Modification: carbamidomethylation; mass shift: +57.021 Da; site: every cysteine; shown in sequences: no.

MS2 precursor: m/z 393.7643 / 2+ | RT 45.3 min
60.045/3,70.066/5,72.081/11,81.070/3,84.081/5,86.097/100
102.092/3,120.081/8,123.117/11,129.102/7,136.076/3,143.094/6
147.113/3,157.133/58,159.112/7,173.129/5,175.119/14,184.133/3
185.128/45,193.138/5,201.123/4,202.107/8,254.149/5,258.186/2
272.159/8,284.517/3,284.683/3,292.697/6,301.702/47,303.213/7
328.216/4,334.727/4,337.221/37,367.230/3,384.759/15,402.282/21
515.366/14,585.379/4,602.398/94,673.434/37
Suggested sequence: IASLVRK (very strong)
Chemical formula: C35H67N11O9
Calculated monoisotopic mass: 785.5123 Da
Share of listed intensity explained: 86%
Precursor neutral mass: 785.514 Da
Explained peaks: imm(L/I) = 86.097 | y5 = 602.398 | a2 = 157.133 | y5 2+ = 301.702 | b2 = 185.128 | y6 2+ = 337.221 | y6 = 673.434 | y3 = 402.282 | parent-H2O 2+ = 384.759 | y4 = 515.366 | imm(V) = 72.081 | b3 = 272.159 | y1-H2O = 129.102 | y2 = 303.213 | y5-H2O 2+ = 292.697 | SL-CO internal = 173.129 | imm(K-NH3) = 84.081 | b3-H2O = 254.149 | y6-H2O 2+ = 328.216 | SL internal = 201.123 | y1 = 147.113 | imm(S) = 60.045 | b4-H2O = 367.230 | y4 2+ = 258.186

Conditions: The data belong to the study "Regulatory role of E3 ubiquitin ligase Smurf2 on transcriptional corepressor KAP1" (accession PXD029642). The sample was prepared from Homo sapiens. Recorded for this sample: strain: HEK293T; material: cells; genotype: FLAG-KAP1 overexpression. Protease used: trypsin. Setup: Q Exactive, HCD.